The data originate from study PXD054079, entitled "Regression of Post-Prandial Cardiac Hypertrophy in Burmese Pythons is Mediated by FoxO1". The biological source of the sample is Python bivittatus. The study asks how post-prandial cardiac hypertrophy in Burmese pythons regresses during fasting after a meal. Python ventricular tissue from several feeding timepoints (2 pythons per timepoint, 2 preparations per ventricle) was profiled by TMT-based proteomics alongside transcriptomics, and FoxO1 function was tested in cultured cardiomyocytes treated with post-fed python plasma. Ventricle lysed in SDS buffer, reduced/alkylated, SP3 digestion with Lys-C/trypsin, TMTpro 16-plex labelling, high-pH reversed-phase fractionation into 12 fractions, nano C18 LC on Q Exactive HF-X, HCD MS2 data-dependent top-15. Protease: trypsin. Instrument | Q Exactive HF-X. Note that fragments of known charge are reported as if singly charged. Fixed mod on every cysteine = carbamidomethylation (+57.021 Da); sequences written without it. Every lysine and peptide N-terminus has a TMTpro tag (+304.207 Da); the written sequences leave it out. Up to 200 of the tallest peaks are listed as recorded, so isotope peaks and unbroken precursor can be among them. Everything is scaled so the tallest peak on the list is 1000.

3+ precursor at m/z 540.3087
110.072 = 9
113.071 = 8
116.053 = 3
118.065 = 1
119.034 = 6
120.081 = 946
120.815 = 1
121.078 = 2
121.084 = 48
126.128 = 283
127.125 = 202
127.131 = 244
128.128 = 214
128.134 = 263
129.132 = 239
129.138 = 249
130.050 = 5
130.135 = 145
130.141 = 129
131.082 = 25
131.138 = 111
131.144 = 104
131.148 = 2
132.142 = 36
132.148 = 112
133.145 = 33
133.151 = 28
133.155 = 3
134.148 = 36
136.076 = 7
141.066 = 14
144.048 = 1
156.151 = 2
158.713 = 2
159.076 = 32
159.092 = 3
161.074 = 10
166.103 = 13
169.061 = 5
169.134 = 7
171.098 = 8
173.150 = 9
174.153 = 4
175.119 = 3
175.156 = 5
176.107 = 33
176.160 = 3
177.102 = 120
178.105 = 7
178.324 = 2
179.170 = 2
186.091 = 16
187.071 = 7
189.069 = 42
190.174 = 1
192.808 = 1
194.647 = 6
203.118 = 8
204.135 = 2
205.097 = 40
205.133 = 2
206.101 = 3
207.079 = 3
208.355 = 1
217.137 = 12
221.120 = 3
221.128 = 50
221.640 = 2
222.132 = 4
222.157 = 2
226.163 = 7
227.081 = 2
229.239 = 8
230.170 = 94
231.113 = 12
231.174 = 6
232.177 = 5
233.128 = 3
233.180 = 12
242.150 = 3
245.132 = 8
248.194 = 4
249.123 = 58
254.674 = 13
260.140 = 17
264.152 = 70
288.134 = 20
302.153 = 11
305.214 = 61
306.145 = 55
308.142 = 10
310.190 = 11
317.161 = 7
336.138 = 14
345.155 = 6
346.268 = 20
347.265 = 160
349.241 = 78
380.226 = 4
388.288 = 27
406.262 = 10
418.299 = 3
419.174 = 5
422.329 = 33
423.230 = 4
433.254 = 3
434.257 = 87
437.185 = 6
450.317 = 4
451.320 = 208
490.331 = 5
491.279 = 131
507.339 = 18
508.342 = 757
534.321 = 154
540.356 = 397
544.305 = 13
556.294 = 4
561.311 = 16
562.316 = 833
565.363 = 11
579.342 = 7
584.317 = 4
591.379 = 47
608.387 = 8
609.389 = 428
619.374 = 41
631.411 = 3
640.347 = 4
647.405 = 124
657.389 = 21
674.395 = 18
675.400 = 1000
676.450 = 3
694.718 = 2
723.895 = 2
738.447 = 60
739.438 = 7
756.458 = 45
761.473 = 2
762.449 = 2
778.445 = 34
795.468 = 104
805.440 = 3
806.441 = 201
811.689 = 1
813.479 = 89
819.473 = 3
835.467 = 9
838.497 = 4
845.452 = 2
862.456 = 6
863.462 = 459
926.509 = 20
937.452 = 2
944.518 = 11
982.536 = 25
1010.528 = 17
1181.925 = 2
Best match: EGALMGFTGK
Match probability: 99%
Modified residues: only the fixed ones; Precursor error: -0.2 ppm; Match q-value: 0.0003; From protein: Citramalyl-CoA lyase, mitochondrial (LOC103054680, A0A9F2WG84); Residues: 170-179; Protein's organism: Python bivittatus
Peak assignments: [(451.320, "y(1)"), (226.163, "y(1)(2+)"), (508.342, "y(2)"), (254.674, "y(2)(2+)"), (609.389, "y(3)"), (756.458, "y(4)"), (813.479, "y(5)"), (944.518, "y(6)"), (434.257, "b(1)"), (491.279, "b(2)"), (562.316, "b(3)"), (675.400, "b(4)"), (806.441, "b(5)"), (863.462, "b(6)"), (1010.528, "b(7)"), (490.331, "y(2)-H2O"), (591.379, "y(3)-H2O"), (738.447, "y(4)-H2O"), (739.438, "y(4)-NH3"), (795.468, "y(5)-H2O"), (926.509, "y(6)-H2O"), (544.305, "b(3)-H2O"), (657.389, "b(4)-H2O"), (845.452, "b(6)-H2O"), (406.262, "a(1)"), (534.321, "a(3)"), (647.405, "a(4)"), (778.445, "a(5)"), (835.467, "a(6)"), (982.536, "a(7)"), (131.082, "int TG-CO"), (141.066, "int TG-H2O"), (159.076, "int TG"), (161.074, "int MG-CO"), (177.102, "int GF-CO"), (189.069, "int MG"), (205.097, "int GF"), (217.137, "int LM-CO"), (221.128, "int FT-CO"), (231.113, "int FT-H2O"), (242.150, "int GAL"), (245.132, "int LM"), (249.123, "int FT"), (288.134, "int GFT-H2O"), (302.153, "int LMG"), (306.145, "int GFT"), (336.138, "int MGF"), (437.185, "int MGFT"), (120.081, "imm. F"), (305.214, "tag ion"), (126.128, "reporter"), (127.125, "reporter"), (127.131, "reporter"), (128.128, "reporter"), (128.134, "reporter"), (129.132, "reporter"), (129.138, "reporter"), (130.135, "reporter"), (130.141, "reporter"), (131.138, "reporter"), (131.144, "reporter"), (131.148, "reporter"), (132.142, "reporter"), (132.148, "reporter"), (133.145, "reporter"), (133.151, "reporter"), (133.155, "reporter"), (134.148, "reporter"), (121.084, "imm. F 13C"), (178.105, "int GF-CO 13C"), (206.101, "int GF 13C"), (222.132, "int FT-CO 13C")]